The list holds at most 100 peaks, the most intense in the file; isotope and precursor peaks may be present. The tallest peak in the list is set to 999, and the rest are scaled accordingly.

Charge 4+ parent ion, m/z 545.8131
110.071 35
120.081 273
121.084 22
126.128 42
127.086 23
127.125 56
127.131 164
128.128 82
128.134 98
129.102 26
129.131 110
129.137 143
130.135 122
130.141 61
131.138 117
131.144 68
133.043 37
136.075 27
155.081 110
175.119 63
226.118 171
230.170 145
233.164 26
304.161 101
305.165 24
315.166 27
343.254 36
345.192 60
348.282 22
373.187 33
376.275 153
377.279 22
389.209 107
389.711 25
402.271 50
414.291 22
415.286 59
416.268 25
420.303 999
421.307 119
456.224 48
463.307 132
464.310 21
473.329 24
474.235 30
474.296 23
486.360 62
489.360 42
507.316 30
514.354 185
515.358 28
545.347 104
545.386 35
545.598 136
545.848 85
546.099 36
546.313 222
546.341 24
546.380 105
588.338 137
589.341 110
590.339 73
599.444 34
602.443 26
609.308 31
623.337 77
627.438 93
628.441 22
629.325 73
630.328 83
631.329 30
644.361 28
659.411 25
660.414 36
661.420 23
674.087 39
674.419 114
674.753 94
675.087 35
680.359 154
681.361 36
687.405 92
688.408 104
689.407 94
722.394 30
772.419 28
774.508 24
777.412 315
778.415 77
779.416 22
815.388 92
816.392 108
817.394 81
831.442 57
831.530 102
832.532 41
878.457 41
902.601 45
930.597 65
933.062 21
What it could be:
1. K(tmt)GVLFGVPGAFTPGC(cam)SK(tmt), probability 95%
Chemical formula: C95[13C]8H164N22[15N]2O25S
Monoisotopic mass: 2179.2229 Da
Mass error: +0.2 ppm
Explained intensity: 46%
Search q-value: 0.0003
Species: Mus musculus
Order not shown by the fragments: K1-G2, P8-F11
Annotation: 376.275 (y1) | 463.307 (y2) | 623.337 (y3) | 680.359 (y4) | 777.412 (y5) | 389.209 (y5^2) | 878.457 (y6) | 415.286 (b2) | 514.354 (b3) | 627.438 (b4) | 774.508 (b5) | 831.530 (b6) | 416.268 (b6^2) | 930.597 (b7) | 486.360 (a3) | 599.444 (a4) | 902.601 (a7) | 226.118 (internal PGA) | 373.187 (internal PGAF) | 474.235 (internal PGAFT) | 120.081 (imm F) | 133.043 (imm C(cam)) | 230.170 (cleaved tag) | 126.128 (reporter) | 127.125 (reporter) | 127.131 (reporter) | 128.128 (reporter) | 128.134 (reporter) | 129.131 (reporter) | 129.137 (reporter) | 130.135 (reporter) | 130.141 (reporter) | 131.138 (reporter) | 131.144 (reporter) | 121.084 (imm F M+1) | 377.279 (y1 M+1) | 389.711 (y5^2 M+1) | 464.310 (y2 M+1) | 515.358 (b3 M+1) | 628.441 (b4 M+1) | 681.361 (y4 M+1) | 778.415 (y5 M+1) | 779.416 (y5 M+2) | 832.532 (b6 M+1)

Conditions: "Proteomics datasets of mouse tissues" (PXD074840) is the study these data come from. Taxonomy: Mus musculus. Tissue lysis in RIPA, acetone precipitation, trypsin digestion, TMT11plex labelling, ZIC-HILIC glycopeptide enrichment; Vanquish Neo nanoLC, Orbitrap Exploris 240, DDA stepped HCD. Conditions of this sample: strain: C57BL/6N; sex: male and female mixed in TMT set. Peptides were generated by digestion with trypsin. Acquisition details: instrument Orbitrap Exploris 240, fragmentation HCD.